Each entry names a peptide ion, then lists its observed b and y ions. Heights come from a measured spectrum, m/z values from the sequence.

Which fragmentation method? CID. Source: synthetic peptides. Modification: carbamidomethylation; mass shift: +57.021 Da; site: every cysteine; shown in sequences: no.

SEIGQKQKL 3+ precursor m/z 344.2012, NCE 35
217.082 160 b2
322.708 60 y5 2+
330.166 10 b3
351.219 80 y6 2+
407.761 999 y7 2+
450.251 10 b8 2+
472.282 60 y8 2+

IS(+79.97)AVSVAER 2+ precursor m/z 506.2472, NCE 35
175.119 60 y1
281.090 80 b2
304.162 120 y2
352.127 30 b3
375.199 420 y3
451.195 420 b4
474.267 310 y4
538.227 20 b5
561.299 999 y5
637.296 30 b6
660.367 210 y6
708.333 10 b7
731.405 260 y7
837.375 30 b8
898.403 100 y8

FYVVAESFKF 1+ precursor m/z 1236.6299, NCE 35
410.207 171 b3
441.250 66 y3
509.276 197 b4
528.282 473 y4
580.313 223 b5
657.324 381 y5
709.356 408 b6
728.361 723 y6
796.388 999 b7
827.430 421 y7
926.498 276 y8
943.456 473 b8
1071.551 342 b9
1089.562 342 y9

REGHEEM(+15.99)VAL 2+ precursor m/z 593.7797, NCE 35
443.180 260 b7 2+
449.243 10 y4
480.231 40 b4
492.714 629 b8 2+
528.232 999 b9 2+
609.274 30 b5
738.317 30 b6
885.352 30 b7
984.420 20 b8

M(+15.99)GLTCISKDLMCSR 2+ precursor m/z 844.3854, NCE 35
262.151 91 y2
318.148 91 b3
419.196 61 b4
422.182 151 y3
454.222 61 b8 2+
455.218 121 y7 2+
498.734 61 y8 2+
511.736 61 b9 2+
553.222 303 y4
555.276 30 y9 2+
568.278 61 b10 2+
579.227 151 b5
633.798 61 b11 2+
635.291 151 y10 2+
666.306 787 y5
685.815 212 y11 2+
692.311 121 b6
713.813 424 b12 2+
742.357 333 y12 2+
757.330 182 b13 2+
770.868 182 y13 2+
779.343 182 b7
781.333 878 y6
907.438 91 b8
909.428 272 y7
996.460 999 y8
1022.465 333 b9
1109.544 363 y9
1135.549 61 b10
1266.589 91 b11
1269.575 333 y10
1370.623 272 y11
1426.620 121 b12
1513.652 121 b13
1540.728 91 y13

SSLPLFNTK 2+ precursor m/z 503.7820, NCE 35
147.113 10 y1
175.071 30 b2
248.160 10 y2
288.155 90 b3
360.208 130 y6 2+
362.203 40 y3
385.208 10 b4
416.750 330 y7 2+
460.266 10 y8 2+
509.272 20 y4
622.356 30 y5
645.361 20 b6
719.409 999 y6
759.404 10 b7
832.493 80 y7
860.451 20 b8

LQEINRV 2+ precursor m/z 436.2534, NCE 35
242.150 420 b2
274.187 20 y2
371.193 160 b3
377.714 150 b6 2+
379.711 110 y6 2+
388.230 70 y3
484.277 30 b4
501.314 140 y4
630.357 999 y5
754.421 20 b6
758.416 20 y6

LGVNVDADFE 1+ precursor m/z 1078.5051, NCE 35
384.224 30 b4
481.193 30 y4
483.293 150 b5
596.220 30 y5
598.320 210 b6
669.357 270 b7
695.288 120 y6
784.384 779 b8
809.331 180 y7
908.400 30 y8
931.452 999 b9
965.421 230 y9

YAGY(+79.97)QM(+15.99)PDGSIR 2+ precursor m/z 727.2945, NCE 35
235.108 20 b2
288.203 30 y2
292.129 20 b3
375.235 30 y3
432.257 250 y4
460.219 40 y8 2+
535.159 130 b4
547.283 50 y5
581.734 20 y9 2+
610.244 330 y10 2+
644.336 999 y6
645.763 370 y11 2+
663.217 130 b5
791.372 220 y7
810.253 230 b6
907.306 20 b7
919.430 180 y8
1022.333 140 b8
1079.354 20 b9
1162.460 40 y9
1166.386 20 b10
1219.481 100 y10
1279.470 30 b11

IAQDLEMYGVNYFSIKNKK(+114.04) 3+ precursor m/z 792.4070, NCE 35
261.156 40 y1
313.187 50 b3
389.251 20 y2
416.256 40 y6 2+
428.214 80 b4
489.790 50 y7 2+
503.294 60 y3
541.298 110 b5
571.322 40 y8 2+
628.343 250 y9 2+
631.389 60 y4
670.341 160 b6
677.878 210 y10 2+
706.388 999 y11 2+
744.473 70 y5
801.381 30 b7
831.505 70 y6
853.440 579 y13 2+
917.961 639 y14 2+
936.964 20 b16 2+
964.444 110 b8
974.503 450 y15 2+
978.573 50 y7
993.985 10 b17 2+
1021.466 40 b9
1032.017 420 y16 2+
1058.033 30 b18 2+
1096.046 180 y17 2+
1120.534 20 b10
1131.565 190 y18 2+
1141.636 20 y8

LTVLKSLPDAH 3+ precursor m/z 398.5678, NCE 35
215.139 190 b2
314.207 60 b3
320.158 50 y6 2+
342.141 10 y3
378.255 20 b7 2+
384.206 90 y7 2+
440.748 190 y8 2+
484.295 30 b9 2+
490.282 999 y9 2+
540.806 260 y10 2+
555.386 10 b5
639.310 30 y6
767.405 20 y7

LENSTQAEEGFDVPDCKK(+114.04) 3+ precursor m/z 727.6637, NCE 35
243.134 50 b2
261.156 20 y1
275.144 10 y3 2+
357.177 60 b3
381.184 360 y5 2+
389.251 70 y2
430.718 100 y6 2+
444.209 30 b4
488.232 20 y7 2+
545.257 20 b5
549.281 90 y3
561.766 30 y8 2+
590.277 50 y9 2+
654.798 110 y10 2+
664.308 70 y4
673.315 100 b6
719.319 40 y11 2+
744.352 40 b7
754.838 100 y12 2+
761.361 719 y5
818.867 60 y13 2+
860.429 80 y6
869.391 140 y14 2+
873.395 40 b8
912.907 120 y15 2+
960.918 100 b17 2+
969.929 999 y16 2+
975.456 50 y7
1002.437 40 b9
1034.450 50 y17 2+
1059.459 30 b10
1179.546 30 y9
1206.527 20 b11
1321.554 110 b12
1420.623 50 b13